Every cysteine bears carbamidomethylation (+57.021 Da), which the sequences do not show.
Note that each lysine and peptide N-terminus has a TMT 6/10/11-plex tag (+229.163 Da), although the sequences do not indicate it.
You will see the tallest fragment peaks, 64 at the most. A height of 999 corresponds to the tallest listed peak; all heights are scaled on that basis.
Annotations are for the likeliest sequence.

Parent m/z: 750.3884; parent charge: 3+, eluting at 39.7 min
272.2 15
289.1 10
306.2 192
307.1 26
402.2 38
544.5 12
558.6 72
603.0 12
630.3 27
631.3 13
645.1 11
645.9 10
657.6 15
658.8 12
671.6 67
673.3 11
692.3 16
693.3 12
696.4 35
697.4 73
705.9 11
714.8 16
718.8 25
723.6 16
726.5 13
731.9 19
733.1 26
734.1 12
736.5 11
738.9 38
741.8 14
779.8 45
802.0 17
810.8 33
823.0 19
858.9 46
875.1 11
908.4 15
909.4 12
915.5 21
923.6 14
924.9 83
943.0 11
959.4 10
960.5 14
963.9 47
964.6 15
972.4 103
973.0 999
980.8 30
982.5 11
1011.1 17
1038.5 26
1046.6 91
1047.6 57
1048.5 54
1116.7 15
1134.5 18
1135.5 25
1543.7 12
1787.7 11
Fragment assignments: y2 at 306.2 | b14^2 at 972.4 | y14^2 at 924.9 | b8^2 at 671.6 | b12^2 at 858.9 | b10^2 at 779.8 | b2 at 402.2 | y12^2 at 810.8 | b4 at 630.3 | b4+i at 631.3
ID: GDVEQKPESESALDMR [near certain]
Calculated mass: 2248.1411 Da
Mass error: +1.0 ppm
Bonds covered: 6 of 15
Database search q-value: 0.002
Protein match: Probable E3 ubiquitin-protein ligase HERC1 (HERC1, Q15751)
Residues: 2426-2441
Taxon: Homo sapiens
Precursor neutral mass: 2248.143 Da

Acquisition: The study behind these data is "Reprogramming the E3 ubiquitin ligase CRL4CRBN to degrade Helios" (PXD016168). Source species: Homo sapiens. Sample details: run type: fraction series; strain: Jurkat; material: cells; health: T-cell acute lymphoblastic leukemia cell line; time: 4 hours; tmt channels: vehicle (DMSO) x3, ALV1 1 µM, ALV2 1 µM; fraction: 4. For digestion, trypsin was used. Mass spectrometer: Orbitrap Fusion Lumos. Fragmentation method: CID. Fragment masses are of low resolution, good to about 0.5 m/z.